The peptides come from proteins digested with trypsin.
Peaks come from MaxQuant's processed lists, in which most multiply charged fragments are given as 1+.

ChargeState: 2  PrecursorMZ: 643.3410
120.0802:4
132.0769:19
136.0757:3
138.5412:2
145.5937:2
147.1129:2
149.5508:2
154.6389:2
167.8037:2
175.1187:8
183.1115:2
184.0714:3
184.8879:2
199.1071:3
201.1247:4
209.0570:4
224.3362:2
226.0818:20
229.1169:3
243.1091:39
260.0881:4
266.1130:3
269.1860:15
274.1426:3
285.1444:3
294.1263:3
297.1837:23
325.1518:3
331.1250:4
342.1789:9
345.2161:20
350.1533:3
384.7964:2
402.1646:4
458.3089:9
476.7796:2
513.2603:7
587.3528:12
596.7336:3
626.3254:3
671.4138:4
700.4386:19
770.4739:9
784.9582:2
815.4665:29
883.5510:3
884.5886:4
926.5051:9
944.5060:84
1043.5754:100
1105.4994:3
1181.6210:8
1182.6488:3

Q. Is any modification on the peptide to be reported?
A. The answer is no.

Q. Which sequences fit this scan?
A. NQVEDLELAVR (confidence 0.99)

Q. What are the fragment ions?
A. 1043.5754 (y9), 944.5060 (y8), 243.1091 (b2), 815.4665 (y7), 226.0818 (b2-NH3), 700.4386 (y6), 587.3528 (y5), 342.1789 (b3), 926.5051 (y8-H2O), 458.3089 (y4), 175.1187 (y1), 201.1247 (int(VE-CO)), 325.1518 (b3-NH3), 229.1169 (int(VE))

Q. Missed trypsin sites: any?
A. Count: 0.